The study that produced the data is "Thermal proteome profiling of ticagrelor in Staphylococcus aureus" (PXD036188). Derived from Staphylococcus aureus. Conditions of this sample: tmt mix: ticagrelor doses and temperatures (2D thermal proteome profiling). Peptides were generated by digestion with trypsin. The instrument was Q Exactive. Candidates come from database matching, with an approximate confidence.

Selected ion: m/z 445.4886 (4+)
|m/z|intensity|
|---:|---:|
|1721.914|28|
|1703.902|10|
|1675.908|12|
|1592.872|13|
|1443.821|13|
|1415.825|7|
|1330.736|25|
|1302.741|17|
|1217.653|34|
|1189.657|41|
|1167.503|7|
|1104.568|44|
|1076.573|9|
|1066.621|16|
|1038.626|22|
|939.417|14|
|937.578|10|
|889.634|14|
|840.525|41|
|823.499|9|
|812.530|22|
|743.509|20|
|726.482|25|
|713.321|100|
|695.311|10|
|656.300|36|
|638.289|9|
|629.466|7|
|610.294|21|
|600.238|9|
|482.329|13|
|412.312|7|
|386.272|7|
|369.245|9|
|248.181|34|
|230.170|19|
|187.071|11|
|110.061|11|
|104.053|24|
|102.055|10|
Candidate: (tmt)-RLLNNPELLLMEG plus a calcium ion in place of two protons (+37.947 Da), site not determined (prob. 90%)
Neutral mass: 1777.925 Da
Fragment annotation: b7 = 1104.57, a8 = 1189.66, b5 = 840.53, b8 = 1217.65, b4 = 726.48, b9 = 1330.74, imm(M) = 104.05, a5 = 812.53, cleaved tag = 230.17, a9 = 1302.74, y8 = 939.42, b2-NH3 = 482.33, b10 = 1443.82, a12 = 1675.91, y2-H2O = 187.07, imm(E) = 102.06, b6 = 937.58, b12 = 1703.90, b5-NH3 = 823.50, a7 = 1076.57, y10 = 1167.50, b1 = 386.27, a10 = 1415.83